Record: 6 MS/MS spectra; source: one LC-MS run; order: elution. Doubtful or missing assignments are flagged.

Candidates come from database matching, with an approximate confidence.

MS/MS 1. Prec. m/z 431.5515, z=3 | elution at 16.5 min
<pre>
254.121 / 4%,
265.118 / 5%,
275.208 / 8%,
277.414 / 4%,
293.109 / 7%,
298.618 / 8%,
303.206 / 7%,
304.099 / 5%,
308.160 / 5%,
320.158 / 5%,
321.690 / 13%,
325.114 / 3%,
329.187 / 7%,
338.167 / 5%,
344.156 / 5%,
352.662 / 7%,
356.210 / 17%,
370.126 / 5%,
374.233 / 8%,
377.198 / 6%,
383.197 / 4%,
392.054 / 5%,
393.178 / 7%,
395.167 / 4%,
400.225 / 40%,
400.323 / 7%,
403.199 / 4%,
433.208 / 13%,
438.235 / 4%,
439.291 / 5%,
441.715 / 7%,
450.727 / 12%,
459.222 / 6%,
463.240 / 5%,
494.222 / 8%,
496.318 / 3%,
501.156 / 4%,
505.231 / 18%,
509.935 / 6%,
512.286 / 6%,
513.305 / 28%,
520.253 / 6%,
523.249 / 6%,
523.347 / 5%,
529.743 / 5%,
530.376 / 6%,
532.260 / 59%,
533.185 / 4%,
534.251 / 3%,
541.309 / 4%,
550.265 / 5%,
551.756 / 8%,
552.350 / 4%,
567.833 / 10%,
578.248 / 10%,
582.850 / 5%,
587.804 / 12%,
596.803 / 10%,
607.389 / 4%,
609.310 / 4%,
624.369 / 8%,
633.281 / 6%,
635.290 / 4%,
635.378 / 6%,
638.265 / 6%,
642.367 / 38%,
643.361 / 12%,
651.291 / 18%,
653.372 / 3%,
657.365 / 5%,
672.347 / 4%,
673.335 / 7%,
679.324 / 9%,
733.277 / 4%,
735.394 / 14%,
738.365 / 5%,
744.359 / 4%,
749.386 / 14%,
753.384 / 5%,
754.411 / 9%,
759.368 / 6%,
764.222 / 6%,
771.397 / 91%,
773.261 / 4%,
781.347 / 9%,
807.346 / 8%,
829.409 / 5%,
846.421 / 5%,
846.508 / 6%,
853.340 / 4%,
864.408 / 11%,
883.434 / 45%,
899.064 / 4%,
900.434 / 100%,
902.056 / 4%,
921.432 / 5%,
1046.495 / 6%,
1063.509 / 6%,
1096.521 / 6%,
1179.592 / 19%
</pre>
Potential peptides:
  TKYEEEIN[Ammonia-loss]KR (likely)
Fragment annotation:
m/z 900.434: y7
m/z 771.397: y6
m/z 532.260: y8++
m/z 400.225: y3
m/z 642.367: y5
m/z 513.305: y4
m/z 651.291: b5
m/z 505.231: b4-NH3
m/z 450.727: y7++
m/z 441.715: y7-H2O++
m/z 1046.495: y8-NH3
m/z 523.249: y8-H2O++
m/z 633.281: b5-H2O
m/z 377.198: y6-H2O++
m/z 1063.509: y8
m/z 753.384: y6-H2O
m/z 383.197: y3-NH3

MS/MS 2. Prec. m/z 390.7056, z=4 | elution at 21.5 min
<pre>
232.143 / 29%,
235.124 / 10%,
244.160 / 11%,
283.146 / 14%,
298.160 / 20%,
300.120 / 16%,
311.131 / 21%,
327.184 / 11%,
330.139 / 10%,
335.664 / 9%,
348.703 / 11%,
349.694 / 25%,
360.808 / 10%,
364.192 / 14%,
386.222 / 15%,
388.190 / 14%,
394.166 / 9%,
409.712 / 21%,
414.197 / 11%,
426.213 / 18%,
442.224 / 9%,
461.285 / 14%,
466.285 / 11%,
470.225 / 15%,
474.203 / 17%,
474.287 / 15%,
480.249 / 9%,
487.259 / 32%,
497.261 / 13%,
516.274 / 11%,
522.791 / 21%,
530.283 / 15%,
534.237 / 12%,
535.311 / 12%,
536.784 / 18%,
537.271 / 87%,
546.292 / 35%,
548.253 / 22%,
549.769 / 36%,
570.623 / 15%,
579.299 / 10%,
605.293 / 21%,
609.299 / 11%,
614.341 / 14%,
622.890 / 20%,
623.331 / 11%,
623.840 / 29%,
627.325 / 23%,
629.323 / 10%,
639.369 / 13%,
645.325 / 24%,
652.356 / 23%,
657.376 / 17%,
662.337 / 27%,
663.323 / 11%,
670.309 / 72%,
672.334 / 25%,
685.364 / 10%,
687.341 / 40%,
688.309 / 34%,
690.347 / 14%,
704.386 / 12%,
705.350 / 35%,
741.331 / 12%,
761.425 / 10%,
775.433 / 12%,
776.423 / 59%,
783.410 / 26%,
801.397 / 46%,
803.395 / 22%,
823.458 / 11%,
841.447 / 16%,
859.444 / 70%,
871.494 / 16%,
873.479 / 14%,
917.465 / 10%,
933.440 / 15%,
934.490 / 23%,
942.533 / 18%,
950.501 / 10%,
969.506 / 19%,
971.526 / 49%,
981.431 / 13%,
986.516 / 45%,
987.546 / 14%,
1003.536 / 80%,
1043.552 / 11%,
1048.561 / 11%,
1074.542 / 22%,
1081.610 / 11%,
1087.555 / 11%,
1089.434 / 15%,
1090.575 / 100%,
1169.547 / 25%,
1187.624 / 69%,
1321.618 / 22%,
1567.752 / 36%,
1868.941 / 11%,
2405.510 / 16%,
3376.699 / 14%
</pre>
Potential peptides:
  TVDGPSGKLW[Oxidation]RDGR (possible)
Fragment annotation:
m/z 1090.575: y9
m/z 537.271: y9-NH3++
m/z 1003.536: y8
m/z 1187.624: y10
m/z 801.397: y6-NH3
m/z 986.516: y8-NH3
m/z 687.341: y5-H2O
m/z 705.350: y5
m/z 688.309: y5-NH3
m/z 232.143: y2
m/z 409.712: y6++
m/z 536.784: y9-H2O++
m/z 470.225: b5
m/z 364.192: y9+++
m/z 685.364: PSGKLW[Oxidation] internal
m/z 330.139: y3-NH3

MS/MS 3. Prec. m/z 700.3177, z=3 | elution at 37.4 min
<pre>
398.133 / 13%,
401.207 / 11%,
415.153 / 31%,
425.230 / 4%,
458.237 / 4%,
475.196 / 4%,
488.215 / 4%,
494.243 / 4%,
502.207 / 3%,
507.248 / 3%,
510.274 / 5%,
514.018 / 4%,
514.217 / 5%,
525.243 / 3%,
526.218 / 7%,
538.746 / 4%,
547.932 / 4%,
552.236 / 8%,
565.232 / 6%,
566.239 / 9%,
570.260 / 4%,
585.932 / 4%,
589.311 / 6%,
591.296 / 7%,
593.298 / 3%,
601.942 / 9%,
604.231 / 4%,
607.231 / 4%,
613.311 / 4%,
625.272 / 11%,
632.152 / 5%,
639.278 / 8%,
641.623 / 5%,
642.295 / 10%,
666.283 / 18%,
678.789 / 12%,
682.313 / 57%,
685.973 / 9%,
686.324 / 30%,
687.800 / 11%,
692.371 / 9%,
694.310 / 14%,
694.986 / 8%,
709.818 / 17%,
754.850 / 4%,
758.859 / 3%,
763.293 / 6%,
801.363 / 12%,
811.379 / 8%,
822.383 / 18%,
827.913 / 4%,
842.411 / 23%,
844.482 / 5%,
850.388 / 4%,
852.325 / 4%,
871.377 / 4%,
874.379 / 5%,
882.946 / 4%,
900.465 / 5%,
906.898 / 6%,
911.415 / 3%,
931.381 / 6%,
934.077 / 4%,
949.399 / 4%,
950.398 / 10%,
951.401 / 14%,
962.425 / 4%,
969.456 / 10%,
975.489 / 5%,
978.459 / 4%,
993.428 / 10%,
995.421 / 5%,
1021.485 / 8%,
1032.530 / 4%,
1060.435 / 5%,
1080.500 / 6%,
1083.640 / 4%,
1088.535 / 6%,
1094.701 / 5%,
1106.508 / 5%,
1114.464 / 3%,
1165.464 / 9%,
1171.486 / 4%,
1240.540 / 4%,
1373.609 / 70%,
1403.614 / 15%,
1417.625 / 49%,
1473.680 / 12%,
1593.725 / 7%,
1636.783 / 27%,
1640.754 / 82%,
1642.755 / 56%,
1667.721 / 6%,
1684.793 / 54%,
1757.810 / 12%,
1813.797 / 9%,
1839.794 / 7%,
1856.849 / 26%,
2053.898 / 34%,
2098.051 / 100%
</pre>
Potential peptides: none found

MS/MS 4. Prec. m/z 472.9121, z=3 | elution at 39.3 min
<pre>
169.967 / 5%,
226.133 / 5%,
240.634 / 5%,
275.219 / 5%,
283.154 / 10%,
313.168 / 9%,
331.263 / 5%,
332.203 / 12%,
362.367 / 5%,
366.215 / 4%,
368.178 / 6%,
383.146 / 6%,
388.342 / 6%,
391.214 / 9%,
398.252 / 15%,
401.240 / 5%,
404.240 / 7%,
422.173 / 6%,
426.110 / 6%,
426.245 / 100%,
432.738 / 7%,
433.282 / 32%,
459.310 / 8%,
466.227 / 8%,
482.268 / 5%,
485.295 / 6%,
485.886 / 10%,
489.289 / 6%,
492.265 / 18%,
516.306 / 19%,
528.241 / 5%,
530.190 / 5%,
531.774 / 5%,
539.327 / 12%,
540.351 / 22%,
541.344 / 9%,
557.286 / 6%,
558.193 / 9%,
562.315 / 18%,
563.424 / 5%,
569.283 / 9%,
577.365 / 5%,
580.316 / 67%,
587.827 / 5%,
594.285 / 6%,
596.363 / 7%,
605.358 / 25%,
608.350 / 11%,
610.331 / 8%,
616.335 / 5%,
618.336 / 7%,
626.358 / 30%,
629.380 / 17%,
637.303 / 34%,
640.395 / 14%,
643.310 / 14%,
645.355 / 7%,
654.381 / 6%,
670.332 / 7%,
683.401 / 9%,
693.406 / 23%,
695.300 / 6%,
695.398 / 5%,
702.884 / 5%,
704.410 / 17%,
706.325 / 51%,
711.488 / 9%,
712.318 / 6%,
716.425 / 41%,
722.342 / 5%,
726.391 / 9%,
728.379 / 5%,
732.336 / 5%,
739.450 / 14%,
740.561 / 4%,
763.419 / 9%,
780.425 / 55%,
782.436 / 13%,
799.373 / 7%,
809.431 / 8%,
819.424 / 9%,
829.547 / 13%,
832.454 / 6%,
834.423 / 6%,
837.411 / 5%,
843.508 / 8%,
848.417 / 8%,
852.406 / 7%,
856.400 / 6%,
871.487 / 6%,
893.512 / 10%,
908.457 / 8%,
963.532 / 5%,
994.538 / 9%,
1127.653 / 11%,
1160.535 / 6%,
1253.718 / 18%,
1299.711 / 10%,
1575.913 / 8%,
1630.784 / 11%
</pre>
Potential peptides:
  RSS[Phospho]LLSLM[Oxidation]TGKK (possible)
  RS[Phospho]SLLSLM[Oxidation]TGKK (possible)
From protein: Rab11 family-interacting protein 1 (RAB11FIP1, Q6WKZ4)
Residues: 433-444
Fragment annotation (first sequence):
m/z 426.245: b4-H3PO4
m/z 580.316: y5
m/z 780.425: y7
m/z 706.325: b6-H2O
m/z 716.425: y7-CH4SO
m/z 637.303: b5
m/z 433.282: y4
m/z 626.358: b6-H3PO4
m/z 693.406: y6
m/z 739.450: b7-H3PO4
m/z 539.327: b5-H3PO4
m/z 893.512: y8
m/z 819.424: b7-H2O
m/z 313.168: b3-H3PO4
m/z 809.431: a7
m/z 383.146: a3
m/z 226.133: b2-H2O
m/z 837.411: b7

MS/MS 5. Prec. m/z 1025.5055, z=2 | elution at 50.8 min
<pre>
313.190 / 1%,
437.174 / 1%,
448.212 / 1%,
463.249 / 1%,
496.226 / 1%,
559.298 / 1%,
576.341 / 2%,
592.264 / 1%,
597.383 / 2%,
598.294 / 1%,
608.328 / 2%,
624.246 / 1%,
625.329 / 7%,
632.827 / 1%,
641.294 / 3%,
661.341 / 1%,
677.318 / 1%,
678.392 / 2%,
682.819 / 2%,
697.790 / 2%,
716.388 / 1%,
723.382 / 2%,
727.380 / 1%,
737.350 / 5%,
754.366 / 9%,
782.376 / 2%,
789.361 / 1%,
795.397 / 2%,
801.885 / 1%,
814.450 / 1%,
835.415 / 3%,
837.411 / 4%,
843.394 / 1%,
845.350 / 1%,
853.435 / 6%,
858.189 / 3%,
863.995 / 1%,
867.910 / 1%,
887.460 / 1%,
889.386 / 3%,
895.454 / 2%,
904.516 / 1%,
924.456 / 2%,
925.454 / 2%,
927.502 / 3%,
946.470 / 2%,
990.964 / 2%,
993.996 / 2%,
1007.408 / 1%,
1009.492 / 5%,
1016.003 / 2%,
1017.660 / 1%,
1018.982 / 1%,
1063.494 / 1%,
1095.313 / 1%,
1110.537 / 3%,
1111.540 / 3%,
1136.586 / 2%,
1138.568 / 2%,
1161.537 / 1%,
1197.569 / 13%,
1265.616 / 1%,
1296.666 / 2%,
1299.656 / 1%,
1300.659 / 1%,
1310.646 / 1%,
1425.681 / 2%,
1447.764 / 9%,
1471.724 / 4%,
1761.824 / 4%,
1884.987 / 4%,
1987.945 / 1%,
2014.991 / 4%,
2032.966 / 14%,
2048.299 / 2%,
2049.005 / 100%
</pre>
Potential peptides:
  SAE[Dehydrated]LNKEVSTNTAM[Oxidation]IQTSK (unlikely)
Fragment annotation:
m/z 1197.569: y11
m/z 754.366: b7
m/z 625.329: b6
m/z 853.435: b8
m/z 737.350: b7-NH3
m/z 1009.492: y9
m/z 1111.540: y10 isotope
m/z 1110.537: y10
m/z 835.415: b8-H2O
m/z 576.341: y5
m/z 1425.681: y13
m/z 946.470: y17++
m/z 895.454: y8
m/z 463.249: y4
m/z 559.298: y5-NH3

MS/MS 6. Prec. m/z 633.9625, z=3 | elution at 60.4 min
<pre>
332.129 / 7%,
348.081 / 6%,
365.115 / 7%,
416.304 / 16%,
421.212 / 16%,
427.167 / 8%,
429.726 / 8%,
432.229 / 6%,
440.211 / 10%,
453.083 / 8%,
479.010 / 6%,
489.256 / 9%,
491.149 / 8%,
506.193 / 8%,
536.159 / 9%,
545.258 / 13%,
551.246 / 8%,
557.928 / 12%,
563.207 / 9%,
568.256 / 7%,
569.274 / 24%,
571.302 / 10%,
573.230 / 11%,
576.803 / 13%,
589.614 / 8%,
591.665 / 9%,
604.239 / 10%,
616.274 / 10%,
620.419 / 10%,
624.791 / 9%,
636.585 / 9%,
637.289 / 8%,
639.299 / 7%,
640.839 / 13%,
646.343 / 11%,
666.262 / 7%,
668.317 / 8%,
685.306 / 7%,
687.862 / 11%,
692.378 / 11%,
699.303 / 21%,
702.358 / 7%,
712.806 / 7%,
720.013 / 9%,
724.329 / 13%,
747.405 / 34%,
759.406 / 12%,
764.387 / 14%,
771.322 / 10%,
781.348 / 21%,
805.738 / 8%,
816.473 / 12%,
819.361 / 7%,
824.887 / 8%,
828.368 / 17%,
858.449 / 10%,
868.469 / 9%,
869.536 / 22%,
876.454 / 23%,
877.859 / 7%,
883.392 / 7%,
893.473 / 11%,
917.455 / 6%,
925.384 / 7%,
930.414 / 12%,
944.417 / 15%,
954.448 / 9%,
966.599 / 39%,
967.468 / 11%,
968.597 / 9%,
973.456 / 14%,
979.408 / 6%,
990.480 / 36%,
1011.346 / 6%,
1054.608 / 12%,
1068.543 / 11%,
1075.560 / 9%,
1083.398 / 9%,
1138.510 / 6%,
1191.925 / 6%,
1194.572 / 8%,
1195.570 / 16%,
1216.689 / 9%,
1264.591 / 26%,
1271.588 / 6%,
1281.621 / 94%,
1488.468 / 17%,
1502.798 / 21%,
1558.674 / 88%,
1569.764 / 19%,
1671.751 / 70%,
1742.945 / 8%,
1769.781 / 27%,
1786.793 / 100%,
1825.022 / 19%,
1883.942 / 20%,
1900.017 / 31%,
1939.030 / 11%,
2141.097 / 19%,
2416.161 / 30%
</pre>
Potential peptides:
  IDINM[Dioxidation]SGFNETDDLKR (probable)
Calculated mass: 1898.8680 Da
Matched intensity: 40%
From protein: Plastin-3 (PLS3, P13797)
Residues: 321-336
Fragment annotation:
m/z 1786.793: y15
m/z 1281.621: y11
m/z 1558.674: y13
m/z 1671.751: y14
m/z 990.480: y8
m/z 747.405: y6
m/z 1769.781: y15-NH3
m/z 1264.591: y11-NH3
m/z 569.274: y9++
m/z 876.454: y7
m/z 416.304: y3
m/z 973.456: y8-NH3
m/z 557.928: y14+++
m/z 646.343: y5
m/z 771.322: y13-NH3++
m/z 1194.572: y10
m/z 429.726: y7-H2O++
m/z 506.193: DINM[Dioxidation] internal

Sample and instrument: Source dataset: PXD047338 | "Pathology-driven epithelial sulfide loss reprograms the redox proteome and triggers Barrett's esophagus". Species: Homo sapiens. Sample conditions: material: esophageal biopsy. Enzyme: trypsin. Mass spectrometer: timsTOF Pro 2.